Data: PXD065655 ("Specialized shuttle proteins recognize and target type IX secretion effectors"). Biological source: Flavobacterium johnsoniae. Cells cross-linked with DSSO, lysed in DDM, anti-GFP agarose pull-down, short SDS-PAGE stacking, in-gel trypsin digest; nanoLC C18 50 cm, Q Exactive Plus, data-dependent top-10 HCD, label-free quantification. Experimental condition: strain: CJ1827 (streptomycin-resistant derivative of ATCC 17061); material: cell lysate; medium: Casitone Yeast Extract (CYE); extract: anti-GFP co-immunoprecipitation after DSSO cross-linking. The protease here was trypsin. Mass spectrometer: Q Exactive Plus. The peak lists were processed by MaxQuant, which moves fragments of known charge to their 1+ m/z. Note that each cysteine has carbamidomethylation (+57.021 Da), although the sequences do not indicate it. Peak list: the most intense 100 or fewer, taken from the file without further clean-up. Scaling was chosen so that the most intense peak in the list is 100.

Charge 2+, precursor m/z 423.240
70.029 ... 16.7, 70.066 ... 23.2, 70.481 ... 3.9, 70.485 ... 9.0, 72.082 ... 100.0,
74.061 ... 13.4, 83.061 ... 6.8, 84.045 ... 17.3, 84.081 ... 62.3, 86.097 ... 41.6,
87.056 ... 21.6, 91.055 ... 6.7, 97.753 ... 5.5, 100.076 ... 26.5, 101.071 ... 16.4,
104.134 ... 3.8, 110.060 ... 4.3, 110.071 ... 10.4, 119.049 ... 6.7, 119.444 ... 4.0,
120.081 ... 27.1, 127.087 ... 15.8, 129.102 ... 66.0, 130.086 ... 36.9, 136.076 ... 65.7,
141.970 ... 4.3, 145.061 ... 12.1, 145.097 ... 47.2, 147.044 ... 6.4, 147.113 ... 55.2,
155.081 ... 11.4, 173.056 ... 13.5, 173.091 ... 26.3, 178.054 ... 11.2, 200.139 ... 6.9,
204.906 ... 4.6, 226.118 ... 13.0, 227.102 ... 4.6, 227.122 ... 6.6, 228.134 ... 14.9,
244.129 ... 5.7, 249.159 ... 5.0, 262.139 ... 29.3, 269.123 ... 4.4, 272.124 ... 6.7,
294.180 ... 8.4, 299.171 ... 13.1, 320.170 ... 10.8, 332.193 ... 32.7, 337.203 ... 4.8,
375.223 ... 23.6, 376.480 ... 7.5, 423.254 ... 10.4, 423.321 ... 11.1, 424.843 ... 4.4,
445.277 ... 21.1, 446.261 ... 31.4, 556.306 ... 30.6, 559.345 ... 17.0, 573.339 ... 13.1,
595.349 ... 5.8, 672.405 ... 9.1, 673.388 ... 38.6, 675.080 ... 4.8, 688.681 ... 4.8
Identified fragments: 74.061 = immonium T, 84.081 = immonium K-NH3, 86.097 = immonium L/I, 87.056 = immonium N, 129.102 = y1-H2O, 130.086 = y1-NH3, 145.097 = a2, 147.113 = y1, 155.081 = b2-H2O, 173.091 = b2, 244.129 = y2-H2O, 262.139 = y2, 269.123 = b3-H2O, 299.171 = int. NLA, 375.223 = y3, 446.261 = y4, 559.345 = y5, 673.388 = y6
Call: ATNLALDK (very strong, 99%)
Chemical formula: C36H64N10O13 | Theoretical neutral mass: 844.4654 Da | Share of listed intensity explained: 45% | Backbone bonds with an ion: 6 of 7 | Order taken from the database: A1-T2